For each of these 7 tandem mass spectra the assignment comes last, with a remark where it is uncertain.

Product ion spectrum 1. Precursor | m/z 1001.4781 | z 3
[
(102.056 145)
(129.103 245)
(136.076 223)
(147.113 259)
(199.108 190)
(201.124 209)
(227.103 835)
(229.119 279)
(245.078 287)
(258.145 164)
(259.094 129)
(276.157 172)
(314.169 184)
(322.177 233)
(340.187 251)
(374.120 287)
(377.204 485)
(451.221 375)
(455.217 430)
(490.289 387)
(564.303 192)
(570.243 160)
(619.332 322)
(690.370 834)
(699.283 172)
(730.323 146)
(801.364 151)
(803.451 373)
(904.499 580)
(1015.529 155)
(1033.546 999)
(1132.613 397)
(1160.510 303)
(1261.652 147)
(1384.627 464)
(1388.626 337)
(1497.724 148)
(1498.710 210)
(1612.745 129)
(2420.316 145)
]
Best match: ELPELD(-18.01)DEFAKDIDEEVETLAELTEK - 20%; or ELPELDD(-18.01)EFAKDIDEEVETLAELTEK - 20%; or ELPELDDEFAKD(-18.01)IDEEVETLAELTEK - 20%; or ELPELDDEFAKDID(-18.01)EEVETLAELTEK - 15%
Annotated peaks (best match):
1033.546: y9
227.103: int(PE)
690.370: y6
904.499: y8
377.204: y3
1384.627: b12
1132.613: y10
490.289: y4
451.221: b4-H2O
803.451: y7
619.332: y5
245.078: int(DE)
374.120: int(DEE)
229.119: int(DI)
147.113: y1
340.187: b3
129.103: y1-H2O
322.177: b3-H2O
201.124: int(DI-CO)
564.303: b5-H2O
199.108: int(PE-CO)
314.169: int(LAE)
276.157: y2
258.145: y2-H2O
1015.529: y9-H2O
1497.724: b13
1261.652: y11
102.056: a1
259.094: int(EE)
1612.745: b14

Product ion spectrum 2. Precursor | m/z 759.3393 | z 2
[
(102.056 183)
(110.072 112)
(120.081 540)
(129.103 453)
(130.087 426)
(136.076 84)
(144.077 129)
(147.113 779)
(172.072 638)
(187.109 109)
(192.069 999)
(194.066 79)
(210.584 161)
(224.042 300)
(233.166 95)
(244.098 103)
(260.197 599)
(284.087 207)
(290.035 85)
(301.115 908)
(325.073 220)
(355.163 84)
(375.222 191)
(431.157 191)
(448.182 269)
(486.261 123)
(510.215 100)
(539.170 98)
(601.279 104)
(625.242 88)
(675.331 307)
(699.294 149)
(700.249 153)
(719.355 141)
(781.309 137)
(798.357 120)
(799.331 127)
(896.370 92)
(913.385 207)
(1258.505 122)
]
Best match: NGEFIDVTNEDLK plus an aluminium ion in place of three protons (+23.958 Da), site not determined - 90%
Annotated peaks:
301.115: b3
147.113: y1
172.072: b2
260.197: y2
120.081: immonium F
129.103: y1-H2O
130.087: y1-NH3
448.182: b4
284.087: b3-NH3
375.222: y3
431.157: b4-NH3
102.056: immonium E
700.249: b6
719.355: y6
781.309: b7-H2O
144.077: a2
799.331: b7
486.261: y4-H2O
1258.505: b11
601.279: y5-NH3

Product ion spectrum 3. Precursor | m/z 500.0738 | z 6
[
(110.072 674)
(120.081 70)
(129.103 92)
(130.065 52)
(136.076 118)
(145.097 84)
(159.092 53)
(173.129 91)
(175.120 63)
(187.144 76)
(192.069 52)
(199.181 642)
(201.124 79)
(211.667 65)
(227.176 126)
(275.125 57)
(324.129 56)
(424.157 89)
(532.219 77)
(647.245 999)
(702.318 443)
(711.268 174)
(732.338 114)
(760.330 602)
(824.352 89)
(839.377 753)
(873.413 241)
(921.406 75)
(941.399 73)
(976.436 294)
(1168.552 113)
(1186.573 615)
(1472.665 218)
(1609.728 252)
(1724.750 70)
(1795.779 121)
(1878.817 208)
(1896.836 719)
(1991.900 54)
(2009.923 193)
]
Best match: MREDDLLIITADHGNDPIHHGTDH(+15.99)TR - 65%
Annotated peaks:
647.245: b5
839.377: y7
1896.836: y17
110.072: immonium H
199.181: int(LL-CO)
1186.573: y10
760.330: b6
702.318: y6
976.436: y8
1609.728: y14
873.413: b7
1472.665: y13
1878.817: y17-H2O
2009.923: y18
227.176: int(LL)
1795.779: y16
732.338: a6
1168.552: y10-H2O
424.157: int(DHGN)
532.219: b4
1724.750: y15
175.120: y1
275.125: int(HH)
324.129: b5^2+
1991.900: y18-H2O

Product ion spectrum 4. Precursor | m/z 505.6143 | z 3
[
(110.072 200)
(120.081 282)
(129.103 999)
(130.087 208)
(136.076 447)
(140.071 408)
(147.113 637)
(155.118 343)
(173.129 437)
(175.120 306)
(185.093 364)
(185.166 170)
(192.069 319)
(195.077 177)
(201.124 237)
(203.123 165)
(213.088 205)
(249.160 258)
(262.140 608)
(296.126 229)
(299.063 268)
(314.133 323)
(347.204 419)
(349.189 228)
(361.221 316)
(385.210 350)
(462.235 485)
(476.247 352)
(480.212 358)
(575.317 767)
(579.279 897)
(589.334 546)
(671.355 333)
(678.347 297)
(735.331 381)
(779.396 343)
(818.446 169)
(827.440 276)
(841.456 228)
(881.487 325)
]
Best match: E(+14.02)RVIGQSGVLDTAR - 20%; or ER(+14.02)VIGQSGVLDTAR - 15%
Annotated peaks (best match):
575.317: y5
462.235: y4
347.204: y3
175.120: y1
841.456: b8
818.446: y8

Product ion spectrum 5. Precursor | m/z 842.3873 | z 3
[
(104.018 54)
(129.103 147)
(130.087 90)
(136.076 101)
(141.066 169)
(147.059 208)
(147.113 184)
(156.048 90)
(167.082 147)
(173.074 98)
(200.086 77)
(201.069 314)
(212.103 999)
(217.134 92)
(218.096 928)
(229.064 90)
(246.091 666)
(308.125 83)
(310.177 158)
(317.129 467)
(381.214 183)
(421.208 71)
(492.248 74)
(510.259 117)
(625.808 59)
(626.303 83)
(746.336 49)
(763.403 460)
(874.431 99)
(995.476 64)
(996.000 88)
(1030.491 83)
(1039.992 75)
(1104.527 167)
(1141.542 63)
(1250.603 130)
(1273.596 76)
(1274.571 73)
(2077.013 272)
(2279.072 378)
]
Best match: AC(+71.04)AMSGYLLGVNPFDQPGVEAYK and an aluminium ion in place of three protons (+23.958 Da), position not fixed by the fragments - 40%
Annotated peaks:
212.103: int(NP)
218.096: a2
246.091: b2
317.129: b3
763.403: y7
147.113: y1
381.214: y3
310.177: y2
129.103: y1-H2O
510.259: y4
136.076: immonium Y
874.431: y8-NH3
130.087: y1-NH3
308.125: int(SGY)
1030.491: y19-H2O^2+
492.248: y4-H2O
1274.571: y11
421.208: int(SGYL)

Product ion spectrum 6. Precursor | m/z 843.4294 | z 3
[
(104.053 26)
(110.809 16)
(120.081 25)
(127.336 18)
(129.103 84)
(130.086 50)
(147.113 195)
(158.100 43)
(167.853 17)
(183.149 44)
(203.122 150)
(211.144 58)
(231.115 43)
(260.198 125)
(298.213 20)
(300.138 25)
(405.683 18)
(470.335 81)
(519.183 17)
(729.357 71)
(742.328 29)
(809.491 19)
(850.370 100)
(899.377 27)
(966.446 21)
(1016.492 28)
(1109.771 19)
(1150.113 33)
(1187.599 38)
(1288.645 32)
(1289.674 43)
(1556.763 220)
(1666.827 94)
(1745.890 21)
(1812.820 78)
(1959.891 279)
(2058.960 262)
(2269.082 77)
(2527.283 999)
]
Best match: MVSVIQNVPTNFDTDLFVPIIK with a calcium ion in place of two protons (+37.947 Da); the site is not settled - 40%
Annotated peaks:
1959.891: b17
2058.960: b18
147.113: y1
203.122: a2
260.198: y2
129.103: y1-H2O
470.335: y4
1812.820: b16
2269.082: b20
130.086: y1-NH3
231.115: b2
104.053: immonium M
300.138: b3-H2O
120.081: immonium F

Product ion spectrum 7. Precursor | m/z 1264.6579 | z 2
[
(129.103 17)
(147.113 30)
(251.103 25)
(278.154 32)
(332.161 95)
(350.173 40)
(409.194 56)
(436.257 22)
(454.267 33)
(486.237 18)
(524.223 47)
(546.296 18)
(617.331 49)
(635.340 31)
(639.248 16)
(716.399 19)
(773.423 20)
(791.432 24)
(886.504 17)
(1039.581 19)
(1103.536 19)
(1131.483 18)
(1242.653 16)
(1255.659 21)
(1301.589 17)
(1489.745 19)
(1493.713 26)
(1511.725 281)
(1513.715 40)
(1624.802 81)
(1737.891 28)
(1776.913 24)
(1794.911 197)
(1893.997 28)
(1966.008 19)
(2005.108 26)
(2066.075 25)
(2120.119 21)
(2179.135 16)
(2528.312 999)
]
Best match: YSVLTAVGLLPIAVSGVNIDDMMK plus a sodium ion in place of a proton (+21.982 Da), site not determined - 90%
Annotated peaks:
2528.312: prec
1511.725: y14
1794.911: y17
332.161: b3-H2O
1624.802: y15
409.194: y3
617.331: b6-H2O
524.223: y4
350.173: b3
278.154: y2
635.340: b6
147.113: y1
1893.997: y18
1737.891: y16
1493.713: y14-H2O
2005.108: b20
2066.075: y20
251.103: b2
791.432: b8
1776.913: y17-H2O
2120.119: b21
1255.659: prec-H2O^2+
773.423: b8-H2O
716.399: b7-H2O
546.296: b5-H2O
1131.483: y10
1301.589: y12
886.504: b9-H2O
129.103: y1-H2O
2179.135: y21

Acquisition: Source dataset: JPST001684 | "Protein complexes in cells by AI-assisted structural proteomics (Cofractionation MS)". Taxon: Bacillus subtilis subsp. subtilis str. 168. Digestion enzyme: trypsin. Source instrument: Q Exactive.